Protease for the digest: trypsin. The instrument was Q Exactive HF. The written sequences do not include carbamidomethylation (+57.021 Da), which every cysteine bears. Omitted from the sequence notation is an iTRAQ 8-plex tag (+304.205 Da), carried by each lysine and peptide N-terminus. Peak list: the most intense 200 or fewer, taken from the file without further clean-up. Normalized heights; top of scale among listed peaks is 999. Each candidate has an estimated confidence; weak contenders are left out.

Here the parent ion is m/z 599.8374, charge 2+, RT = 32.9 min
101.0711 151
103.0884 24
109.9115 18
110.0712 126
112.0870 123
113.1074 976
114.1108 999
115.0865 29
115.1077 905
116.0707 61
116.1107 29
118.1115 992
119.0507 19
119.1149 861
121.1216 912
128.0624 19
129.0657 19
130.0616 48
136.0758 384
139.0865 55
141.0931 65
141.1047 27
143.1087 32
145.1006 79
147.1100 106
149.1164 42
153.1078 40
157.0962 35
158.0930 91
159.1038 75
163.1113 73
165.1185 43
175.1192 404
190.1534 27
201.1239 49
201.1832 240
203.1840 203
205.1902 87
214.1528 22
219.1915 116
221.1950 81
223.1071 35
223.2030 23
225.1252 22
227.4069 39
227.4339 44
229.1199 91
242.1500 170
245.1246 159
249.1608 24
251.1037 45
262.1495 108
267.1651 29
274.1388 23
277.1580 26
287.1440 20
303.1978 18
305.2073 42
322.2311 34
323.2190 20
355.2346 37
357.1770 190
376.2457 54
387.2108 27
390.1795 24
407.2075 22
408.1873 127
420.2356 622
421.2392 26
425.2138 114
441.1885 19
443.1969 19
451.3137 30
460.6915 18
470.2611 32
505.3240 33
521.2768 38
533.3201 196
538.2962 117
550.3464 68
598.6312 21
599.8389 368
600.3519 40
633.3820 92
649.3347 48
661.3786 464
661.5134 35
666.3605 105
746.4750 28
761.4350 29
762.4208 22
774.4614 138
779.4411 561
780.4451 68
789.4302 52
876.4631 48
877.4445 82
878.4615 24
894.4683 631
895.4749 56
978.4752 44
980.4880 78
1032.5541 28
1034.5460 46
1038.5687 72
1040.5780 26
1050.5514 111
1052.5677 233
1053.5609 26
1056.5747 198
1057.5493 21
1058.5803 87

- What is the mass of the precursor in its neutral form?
  1197.660 Da. Working: subtract the proton mass 1.00728 from the m/z, then multiply by 2.

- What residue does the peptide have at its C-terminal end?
  R, arginine.

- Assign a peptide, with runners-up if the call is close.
  DLQIYSR
Confidence in the match: 0.99

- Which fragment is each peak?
  101.0711,imm Q
112.0870,imm R-NH3
113.1074,reporter ion
114.1108,reporter ion
115.1077,reporter ion
116.1107,reporter ion
118.1115,reporter ion
119.1149,reporter ion
121.1216,reporter ion
136.0758,imm Y
158.0930,y1-NH3
175.1192,y1
214.1528,internal-LQ-CO
223.1071,internal-YS-CO
242.1500,internal-LQ
245.1246,y2-NH3
251.1037,internal-YS
262.1495,y2
355.2346,internal-LQI
407.2075,y3-H2O
408.1873,y3-NH3
420.2356,b1
421.2392,b1+i
425.2138,y3
505.3240,a2
521.2768,y4-NH3
533.3201,b2
538.2962,y4
599.8389,prec(2+)
633.3820,a3
649.3347,y5-NH3
661.3786,b3
666.3605,y5
761.4350,y6-H2O
762.4208,y6-NH3
774.4614,b4
779.4411,y6
780.4451,y6+i

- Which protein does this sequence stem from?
  Unconventional myosin-Ic (A0A8C2RP50), residues 143 to 149 (not unique: other genes encoding it, 3).

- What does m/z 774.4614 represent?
  The peak at m/z 774.4614 is b4: the first 4 residues (DLQI), charge 1+.

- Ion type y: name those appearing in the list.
  y1, y2, y3, y4, y5 and y6.